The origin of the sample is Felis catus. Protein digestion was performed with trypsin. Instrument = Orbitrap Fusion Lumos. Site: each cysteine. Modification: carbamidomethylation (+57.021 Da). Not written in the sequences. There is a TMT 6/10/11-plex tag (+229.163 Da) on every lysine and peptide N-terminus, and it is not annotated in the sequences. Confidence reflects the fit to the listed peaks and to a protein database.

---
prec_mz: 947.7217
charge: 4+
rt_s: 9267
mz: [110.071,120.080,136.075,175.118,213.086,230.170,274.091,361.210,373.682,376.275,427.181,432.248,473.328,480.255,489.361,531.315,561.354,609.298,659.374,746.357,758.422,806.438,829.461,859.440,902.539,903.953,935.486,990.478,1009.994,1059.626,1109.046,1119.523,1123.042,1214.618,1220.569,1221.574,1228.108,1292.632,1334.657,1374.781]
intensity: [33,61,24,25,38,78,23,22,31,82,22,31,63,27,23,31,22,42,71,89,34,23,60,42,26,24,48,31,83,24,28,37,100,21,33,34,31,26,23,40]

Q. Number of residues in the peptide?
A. 30 residues.

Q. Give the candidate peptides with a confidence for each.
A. MAVQFELEDLNMRPDPEPLLTEMIHEAAYR - 99%

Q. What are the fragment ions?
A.
imm(H): 110.071
imm(F): 120.080
imm(Y): 136.075
y1: 175.118
int PD: 213.086
tag ion: 230.170
b1: 361.210
y6++: 373.682
b2: 432.248
y4: 480.255
b3: 531.315
y5: 609.298
b4: 659.374
y6: 746.357
b5: 806.438
y7: 859.440
b13++: 903.953
b6: 935.486
y8: 990.478
b15++: 1009.994
y9: 1119.523
b17++: 1123.042
y10: 1220.569
y10 M+1: 1221.574
b19++: 1228.108
b9: 1292.632

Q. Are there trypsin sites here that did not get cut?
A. No site was missed.

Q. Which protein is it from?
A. Alpha-MPP (PMPCA, A0ABI8A4T2), residues 188 to 217.

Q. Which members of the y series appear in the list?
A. y1, y4, y5, y6, y7, y8, y9 and y10.

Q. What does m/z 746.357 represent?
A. Assignment for m/z 746.357: y6, i.e. the last 6 residues (HEAAYR), charge 1+.